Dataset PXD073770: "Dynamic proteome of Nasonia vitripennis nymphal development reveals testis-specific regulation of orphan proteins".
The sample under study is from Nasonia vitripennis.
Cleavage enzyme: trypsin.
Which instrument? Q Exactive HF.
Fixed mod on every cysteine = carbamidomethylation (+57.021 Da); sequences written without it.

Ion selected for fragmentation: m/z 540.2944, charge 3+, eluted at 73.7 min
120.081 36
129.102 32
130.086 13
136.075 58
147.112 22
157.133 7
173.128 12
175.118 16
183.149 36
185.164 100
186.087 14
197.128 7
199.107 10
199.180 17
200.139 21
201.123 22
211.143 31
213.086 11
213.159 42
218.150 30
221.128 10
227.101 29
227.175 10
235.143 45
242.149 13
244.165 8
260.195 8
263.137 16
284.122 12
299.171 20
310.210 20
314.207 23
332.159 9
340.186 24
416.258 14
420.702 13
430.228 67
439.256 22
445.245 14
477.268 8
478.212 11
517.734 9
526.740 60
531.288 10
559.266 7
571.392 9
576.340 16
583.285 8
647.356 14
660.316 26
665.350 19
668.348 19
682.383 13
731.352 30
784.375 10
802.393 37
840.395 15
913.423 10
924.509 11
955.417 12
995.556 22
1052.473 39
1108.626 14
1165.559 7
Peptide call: YVSLLLQAATEPDAK [99%]
Modified residues: none
Chemical formula: C73H119N17O24
Monoisotopic mass: 1617.8614 Da
From protein: Apolipophorins (100120378, A0A7M7G5E8)
Protein's organism: Nasonia vitripennis
Measured neutral mass: 1617.861 Da
Order taken from the database: Y1-V2, S3-L5, L6-Q7, P12-D13
Fragment matches: 147.112 [y1] | 218.150 [y2] | 430.228 [y4] | 559.266 [y5] | 660.316 [y6] | 731.352 [y7] | 802.393 [y8] | 263.137 [b2] | 576.340 [b5] | 129.102 [y1-H2O] | 130.086 [y1-NH3] | 200.139 [y2-H2O] | 201.123 [y2-NH3] | 784.375 [y8-H2O] | 913.423 [y9-NH3] | 332.159 [b3-H2O] | 445.245 [b4-H2O] | 235.143 [a2] | 284.122 [int. PDA] | 314.207 [int. SLL] | 136.075 [imm. Y]